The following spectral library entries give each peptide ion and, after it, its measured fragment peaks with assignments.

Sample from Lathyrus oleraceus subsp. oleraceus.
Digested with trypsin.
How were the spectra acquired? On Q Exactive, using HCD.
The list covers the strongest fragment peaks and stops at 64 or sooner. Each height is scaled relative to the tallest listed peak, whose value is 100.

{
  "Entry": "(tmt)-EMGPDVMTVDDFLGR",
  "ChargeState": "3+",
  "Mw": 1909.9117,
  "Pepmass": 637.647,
  "productMz": [120.081, 136.075, 158.092, 160.079, 167.082, 172.108, 173.128, 175.119, 183.113, 185.092, 201.124, 205.100, 213.087, 215.085, 215.114, 229.082, 230.170, 232.140, 233.096, 233.164, 270.109, 312.177, 320.340, 328.198, 330.129, 331.218, 345.225, 350.133, 359.212, 366.131, 368.115, 376.277, 378.129, 423.667, 462.258, 490.253, 492.293, 529.271, 547.273, 550.591, 607.321, 614.020, 614.075, 646.986, 655.735, 687.369, 722.347, 758.351, 759.354, 762.178, 762.602, 821.415, 825.213, 830.429, 858.421, 906.174, 914.446, 922.464, 948.549, 1036.484, 1048.211, 1176.774, 1647.457, 1694.570],
  "height": [25, 3, 10, 6, 3, 3, 13, 13, 4, 3, 6, 4, 15, 7, 5, 4, 20, 9, 5, 6, 7, 4, 4, 5, 11, 10, 8, 5, 33, 4, 3, 8, 10, 3, 4, 13, 35, 6, 38, 4, 19, 4, 4, 4, 4, 5, 21, 5, 100, 4, 4, 8, 4, 5, 18, 4, 5, 10, 5, 4, 4, 4, 5, 5],
  "ann": ["imm. F", "", "y_1-NH3", "", "", "", "internal TV-CO", "y_1", "internal TV-H2O", "internal PD-CO", "internal TV", "internal MT-CO", "internal PD", "internal MT-H2O", "y_2-NH3", "", "intact tag", "y_2", "internal MT", "", "internal GPD", "", "", "y_3-NH3", "internal VDD", "a_1", "y_3", "", "b_1", "", "", "", "internal DDF", "", "a_2", "b_2", "y_4", "", "b_3", "", "y_5", "", "", "", "", "", "y_6", "", "b_5", "", "", "y_7", "", "a_6", "b_6", "", "", "y_8", "", "y_9-NH3", "", "", "", ""]
}
How sure: 0.99

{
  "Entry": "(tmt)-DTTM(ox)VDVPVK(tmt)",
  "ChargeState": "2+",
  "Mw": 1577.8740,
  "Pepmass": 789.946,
  "productMz": [110.071, 112.112, 169.133, 173.150, 175.119, 175.157, 186.153, 188.160, 222.157, 230.170, 248.181, 264.134, 273.212, 288.203, 298.140, 301.244, 317.202, 345.197, 376.275, 402.219, 402.255, 417.281, 418.251, 418.279, 446.245, 463.271, 475.344, 485.329, 489.362, 503.267, 519.298, 529.283, 547.293, 570.381, 571.393, 572.397, 602.335, 612.321, 630.330, 640.425, 671.465, 675.388, 694.330, 701.402, 729.398, 746.424, 749.441, 757.945, 786.492, 800.399, 826.418, 843.426, 844.425, 885.562, 893.400, 908.424, 915.497, 938.464, 942.581, 943.496, 968.600, 1139.622, 1357.766, 1360.769],
  "height": [4, 3, 5, 8, 5, 4, 6, 5, 4, 64, 5, 3, 18, 7, 4, 3, 19, 37, 71, 3, 10, 4, 12, 8, 16, 5, 7, 3, 4, 8, 12, 4, 25, 7, 3, 100, 3, 3, 22, 3, 36, 12, 4, 5, 10, 3, 3, 44, 10, 5, 4, 4, 94, 3, 3, 13, 5, 3, 10, 20, 3, 3, 4, 5],
  "ann": ["", "", "", "", "", "", "", "", "", "intact tag", "", "", "", "", "", "", "a_1", "b_1", "y_1", "", "", "", "a_2", "", "b_2", "", "y_2", "", "", "", "a_3", "b_3-H2O", "b_3", "", "", "y_3", "", "", "b_4-CH4SO", "", "y_4", "", "b_4", "", "b_5-CH4SO", "", "", "precursor-CH4SO^2+", "y_5", "", "", "", "b_6-CH4SO", "y_6", "", "b_6", "", "", "", "b_7-CH4SO", "y_7-CH4SO", "b_9-CH4SO", "", ""]
}
How sure: 0.99

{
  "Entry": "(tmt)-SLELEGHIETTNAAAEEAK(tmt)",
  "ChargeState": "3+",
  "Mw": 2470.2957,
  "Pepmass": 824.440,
  "productMz": [110.071, 136.076, 167.093, 173.149, 175.119, 186.153, 195.088, 216.098, 223.156, 230.170, 243.134, 251.149, 257.113, 259.093, 289.208, 308.173, 317.202, 329.239, 340.129, 357.156, 358.140, 367.271, 368.123, 376.275, 385.150, 402.291, 424.785, 430.286, 447.312, 475.269, 482.282, 484.274, 489.265, 497.769, 498.271, 531.333, 540.815, 554.813, 558.348, 559.328, 576.355, 619.335, 644.417, 660.853, 669.861, 672.413, 687.386, 702.375, 705.397, 773.458, 776.434, 801.454, 813.428, 830.485, 847.472, 857.468, 858.476, 918.511, 967.541, 969.445, 995.535, 1032.554, 1132.506, 1234.657],
  "height": [100, 3, 20, 4, 7, 3, 9, 2, 3, 41, 5, 3, 2, 3, 3, 2, 9, 2, 9, 5, 2, 3, 5, 23, 9, 4, 3, 11, 22, 5, 7, 43, 3, 2, 48, 6, 4, 10, 3, 38, 17, 12, 4, 6, 2, 21, 3, 3, 13, 5, 18, 36, 3, 2, 11, 4, 83, 6, 8, 2, 10, 4, 3, 2],
  "ann": ["imm. H", "", "internal GH-CO", "", "", "", "internal GH", "internal TN", "internal HI-CO", "intact tag", "internal LE", "internal HI", "", "internal EE", "a_1", "internal GHI", "b_1", "", "", "", "", "", "", "y_1", "", "a_2", "", "b_2", "y_2", "", "", "", "b_7-H2O^2+", "", "b_7^2+", "a_3", "", "b_8^2+", "y_3-H2O", "b_3", "y_3", "b_9^2+", "a_4", "b_10-H2O^2+", "b_10^2+", "b_4", "y_4-H2O", "", "y_4", "a_5", "y_5", "b_5", "", "a_6", "y_6", "", "b_6", "y_7", "a_7", "", "b_7", "y_8", "", "y_10"]
}
How sure: 0.99

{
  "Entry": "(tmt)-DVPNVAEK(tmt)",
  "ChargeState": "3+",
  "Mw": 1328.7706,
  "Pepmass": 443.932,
  "productMz": [110.071, 112.087, 115.524, 118.050, 133.085, 136.076, 143.118, 146.530, 169.061, 173.092, 173.149, 175.119, 176.160, 186.153, 188.159, 192.766, 192.824, 201.123, 212.102, 212.768, 216.153, 230.170, 235.178, 237.426, 243.032, 244.157, 245.181, 247.196, 248.180, 266.149, 273.212, 294.212, 301.207, 305.705, 343.253, 344.195, 345.197, 351.618, 353.345, 360.780, 363.146, 369.650, 376.275, 389.437, 401.124, 416.270, 433.295, 441.228, 475.343, 487.308, 505.319, 541.316, 566.215, 571.292, 576.356, 595.287, 599.613, 606.902, 610.340, 627.364, 655.361, 726.435, 815.649, 1232.622],
  "height": [10, 2, 2, 9, 5, 6, 7, 3, 3, 9, 11, 6, 4, 8, 5, 3, 3, 4, 12, 4, 5, 100, 3, 3, 3, 12, 13, 9, 6, 9, 17, 5, 9, 4, 9, 5, 100, 3, 5, 4, 6, 4, 93, 4, 5, 38, 10, 4, 11, 16, 53, 13, 4, 8, 32, 6, 5, 5, 8, 22, 77, 5, 5, 6],
  "ann": ["", "", "", "", "", "", "", "", "", "", "", "", "", "", "", "", "", "", "internal PN", "", "", "intact tag", "", "", "", "y_2-H2O^2+", "", "", "", "", "", "", "", "", "", "", "b_1", "", "", "", "", "", "y_1", "", "", "a_2", "", "", "", "y_2-H2O", "y_2", "b_3", "", "", "y_3", "", "", "", "", "a_4", "b_4", "", "", ""]
}
How sure: 0.98

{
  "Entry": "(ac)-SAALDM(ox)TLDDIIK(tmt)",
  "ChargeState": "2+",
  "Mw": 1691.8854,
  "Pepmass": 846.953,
  "productMz": [110.071, 110.123, 120.081, 133.982, 135.485, 136.076, 144.038, 147.263, 157.133, 165.489, 175.118, 182.045, 183.076, 185.128, 199.108, 201.087, 216.098, 217.082, 227.102, 230.170, 233.117, 240.015, 240.098, 244.129, 248.139, 263.069, 272.124, 283.681, 285.124, 294.144, 300.156, 346.108, 351.637, 376.154, 376.276, 427.182, 455.421, 469.431, 489.359, 602.442, 684.055, 700.210, 706.402, 717.471, 738.968, 753.160, 813.493, 832.500, 870.892, 904.000, 1099.442, 1359.270, 1520.188, 1700.664],
  "height": [9, 6, 43, 6, 6, 23, 6, 7, 16, 8, 12, 11, 80, 13, 14, 76, 9, 8, 11, 62, 9, 9, 15, 28, 8, 9, 93, 10, 9, 12, 11, 13, 9, 15, 100, 9, 9, 12, 60, 27, 11, 11, 14, 21, 13, 13, 22, 33, 11, 11, 11, 14, 12, 16],
  "ann": ["", "", "", "", "", "", "", "", "internal AL-CO", "", "", "", "b_2-H2O", "internal AL", "", "b_2", "", "", "", "intact tag", "", "", "", "a_3", "", "internal DM(ox)", "b_3", "", "", "", "internal ALD", "", "", "internal LDM(ox)", "y_1", "", "", "", "y_2", "y_3", "", "", "", "y_4", "", "", "", "y_5", "", "", "", "", "", ""]
}
How sure: 0.99